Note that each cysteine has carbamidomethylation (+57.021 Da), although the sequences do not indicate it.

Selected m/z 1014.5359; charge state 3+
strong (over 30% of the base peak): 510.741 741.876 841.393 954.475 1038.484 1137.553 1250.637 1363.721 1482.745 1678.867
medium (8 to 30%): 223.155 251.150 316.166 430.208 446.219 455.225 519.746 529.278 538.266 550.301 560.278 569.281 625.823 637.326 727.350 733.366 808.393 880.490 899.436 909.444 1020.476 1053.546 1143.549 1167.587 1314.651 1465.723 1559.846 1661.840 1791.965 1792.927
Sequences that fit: none found
Neutral mass: 3040.586 Da

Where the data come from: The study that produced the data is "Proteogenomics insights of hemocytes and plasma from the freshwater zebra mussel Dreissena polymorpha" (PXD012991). The analysed material came from Dreissena polymorpha. For digestion, trypsin was used. Spectra were acquired on Q Exactive.